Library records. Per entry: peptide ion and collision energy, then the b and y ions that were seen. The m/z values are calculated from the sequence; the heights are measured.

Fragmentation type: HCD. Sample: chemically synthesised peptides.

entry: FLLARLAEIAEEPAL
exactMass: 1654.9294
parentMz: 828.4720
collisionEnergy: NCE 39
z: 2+
mz: [132.102, 203.139, 261.160, 300.192, 374.244, 429.234, 445.281, 457.777, 514.319, 601.382, 714.466, 785.503, 914.546, 1027.630, 1098.667, 1227.710, 1282.700, 1356.752, 1395.784]
intensity: [8, 33, 19, 100, 9, 2, 5, 4, 1, 15, 4, 9, 76, 19, 17, 45, 1, 33, 2]
assignment: ["y1+", "y2+", "b2+", "y3+", "b3+", "y4+", "b4+", "b8++", "b9++", "b5+", "b6+", "b7+", "b8+", "b9+", "b10+", "b11+", "y12+", "b12+", "y13+"]

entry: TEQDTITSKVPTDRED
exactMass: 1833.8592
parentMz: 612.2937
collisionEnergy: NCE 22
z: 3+
mz: [134.045, 231.098, 359.156, 366.662, 416.196, 419.188, 474.183, 502.748, 552.283, 630.825, 681.349, 688.315, 732.316, 738.862, 802.892, 831.384, 867.413, 1004.490, 1103.558]
intensity: [8, 76, 9, 42, 3, 4, 4, 14, 37, 13, 16, 8, 83, 34, 100, 5, 6, 9, 8]
assignment: ["y1+", "b2+", "b3+", "y6++", "y7++", "y3+", "b4+", "b9++", "b10++", "y11++", "y12++", "b6+", "y6+", "y13++", "y14++", "y7+", "y15++", "b9+", "b10+"]

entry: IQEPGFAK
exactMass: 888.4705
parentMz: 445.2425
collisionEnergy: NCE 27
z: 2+
mz: [147.113, 218.150, 242.150, 260.150, 365.218, 371.193, 388.701, 422.240, 519.293, 648.335, 672.335, 743.372, 776.394]
intensity: [8, 10, 61, 14, 4, 17, 11, 8, 100, 95, 1, 1, 45]
assignment: ["y1+", "y2+", "b2+", "y5++", "y3+", "b3+", "y7++", "y4+", "y5+", "y6+", "b6+", "b7+", "y7+"]

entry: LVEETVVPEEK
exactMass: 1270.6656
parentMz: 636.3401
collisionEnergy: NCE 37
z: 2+
mz: [147.113, 213.160, 276.155, 342.202, 405.198, 471.245, 502.251, 572.293, 601.319, 671.361, 700.388, 801.435, 930.478, 1059.520, 1158.589]
intensity: [2, 21, 17, 4, 3, 1, 100, 1, 19, 1, 5, 7, 4, 7, 1]
assignment: ["y1+", "b2+", "y2+", "b3+", "y3+", "b4+", "y4+", "b5+", "y5+", "b6+", "y6+", "y7+", "y8+", "y9+", "y10+"]

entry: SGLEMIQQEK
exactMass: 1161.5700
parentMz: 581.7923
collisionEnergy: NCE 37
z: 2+
mz: [145.061, 147.113, 258.145, 276.155, 387.187, 404.214, 518.228, 532.273, 631.312, 645.357, 759.371, 776.397, 887.429, 905.440, 1018.524]
intensity: [26, 53, 100, 39, 95, 47, 9, 56, 6, 88, 9, 99, 27, 78, 5]
assignment: ["b2+", "y1+", "b3+", "y2+", "b4+", "y3+", "b5+", "y4+", "b6+", "y5+", "b7+", "y6+", "b8+", "y7+", "y8+"]